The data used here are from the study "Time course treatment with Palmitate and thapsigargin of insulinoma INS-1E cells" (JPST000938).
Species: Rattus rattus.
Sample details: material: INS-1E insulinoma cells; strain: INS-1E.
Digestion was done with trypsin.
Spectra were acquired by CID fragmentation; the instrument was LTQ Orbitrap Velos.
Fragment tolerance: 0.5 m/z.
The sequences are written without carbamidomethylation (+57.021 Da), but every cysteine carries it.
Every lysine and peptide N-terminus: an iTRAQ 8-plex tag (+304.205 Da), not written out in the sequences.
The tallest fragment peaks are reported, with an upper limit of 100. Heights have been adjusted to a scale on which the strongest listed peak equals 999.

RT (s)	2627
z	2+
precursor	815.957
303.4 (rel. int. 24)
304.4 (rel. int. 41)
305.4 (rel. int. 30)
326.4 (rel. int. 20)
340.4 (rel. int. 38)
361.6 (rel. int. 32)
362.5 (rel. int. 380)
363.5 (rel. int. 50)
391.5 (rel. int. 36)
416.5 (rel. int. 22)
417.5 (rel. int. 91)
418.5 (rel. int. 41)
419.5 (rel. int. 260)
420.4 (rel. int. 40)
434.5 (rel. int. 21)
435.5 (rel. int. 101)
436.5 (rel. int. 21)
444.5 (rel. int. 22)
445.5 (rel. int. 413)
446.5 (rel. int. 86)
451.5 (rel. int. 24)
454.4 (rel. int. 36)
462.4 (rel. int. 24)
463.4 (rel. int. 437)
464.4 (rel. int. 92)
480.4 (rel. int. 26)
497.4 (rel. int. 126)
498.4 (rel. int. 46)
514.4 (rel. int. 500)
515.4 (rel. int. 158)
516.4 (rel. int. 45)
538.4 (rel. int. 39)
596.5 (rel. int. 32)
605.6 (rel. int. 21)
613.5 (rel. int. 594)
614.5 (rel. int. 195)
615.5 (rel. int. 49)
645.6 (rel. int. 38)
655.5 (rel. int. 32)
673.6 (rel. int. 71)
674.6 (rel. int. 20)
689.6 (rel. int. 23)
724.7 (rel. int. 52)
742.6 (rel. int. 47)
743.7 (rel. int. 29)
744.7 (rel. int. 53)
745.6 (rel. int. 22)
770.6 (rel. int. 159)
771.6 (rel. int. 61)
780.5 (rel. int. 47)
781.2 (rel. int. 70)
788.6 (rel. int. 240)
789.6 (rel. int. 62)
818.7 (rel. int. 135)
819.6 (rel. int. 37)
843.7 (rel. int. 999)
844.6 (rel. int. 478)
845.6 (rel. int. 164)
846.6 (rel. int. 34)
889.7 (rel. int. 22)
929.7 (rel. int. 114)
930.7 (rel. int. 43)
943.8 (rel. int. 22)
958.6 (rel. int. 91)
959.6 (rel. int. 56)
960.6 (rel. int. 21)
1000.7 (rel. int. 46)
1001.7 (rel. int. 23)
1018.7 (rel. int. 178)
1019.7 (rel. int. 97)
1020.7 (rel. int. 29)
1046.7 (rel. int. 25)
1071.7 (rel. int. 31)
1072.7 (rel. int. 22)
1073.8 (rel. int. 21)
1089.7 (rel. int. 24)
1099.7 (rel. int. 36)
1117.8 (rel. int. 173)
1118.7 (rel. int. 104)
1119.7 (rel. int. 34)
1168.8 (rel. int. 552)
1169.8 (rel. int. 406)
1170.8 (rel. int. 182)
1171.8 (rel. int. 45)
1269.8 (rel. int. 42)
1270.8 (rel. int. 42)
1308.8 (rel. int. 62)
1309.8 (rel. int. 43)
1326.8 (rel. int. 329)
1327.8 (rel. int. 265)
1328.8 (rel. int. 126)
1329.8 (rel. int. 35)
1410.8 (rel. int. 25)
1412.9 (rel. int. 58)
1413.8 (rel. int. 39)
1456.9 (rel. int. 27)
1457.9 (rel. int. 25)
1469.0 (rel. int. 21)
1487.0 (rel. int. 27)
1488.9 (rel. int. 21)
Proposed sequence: GTPLDTEVPLER, 90%
Mods: only the fixed ones
Molecular formula: C64[13C]7H119N18[15N]O24
Calculated monoisotopic mass: 1629.8881 Da
Bonds covered: 11 of 11
Protein: Pyruvate carboxylase, mitochondrial (Pc, P52873)
Position in protein: 819-830
Measured neutral mass: 1629.899 Da
Residues whose order the peaks leave open: none
Labelled peaks: 304.4 [y2], 362.5 [b1], 363.5 [b1 isotope], 417.5 [y3], 435.5 [a2], 445.5 [b2-H2O], 446.5 [b2-H2O isotope], 463.4 [b2], 464.4 [b2 isotope], 497.4 [y4-NH3], 498.4 [y4-NH3 isotope], 514.4 [y4], 515.4 [y4 isotope], 596.5 [y5-NH3], 613.5 [y5], 614.5 [y5 isotope], 645.6 [a4], 655.5 [b4-H2O], 673.6 [b4], 674.6 [b4 isotope], 742.6 [y6], 743.7 [y6 isotope], 770.6 [b5-H2O], 771.6 [b5-H2O isotope], 788.6 [b5], 789.6 [b5 isotope], 843.7 [y7], 844.6 [y7 isotope], 889.7 [b6], 958.6 [y8], 959.6 [y8 isotope], 1000.7 [b7-H2O], 1001.7 [b7-H2O isotope], 1018.7 [b7], 1019.7 [b7 isotope], 1071.7 [y9], 1072.7 [y9 isotope], 1089.7 [a8], 1099.7 [b8-H2O], 1117.8 [b8], 1118.7 [b8 isotope], 1168.8 [y10], 1169.8 [y10 isotope], 1269.8 [y11], 1270.8 [y11 isotope], 1456.9 [b11], 1457.9 [b11 isotope]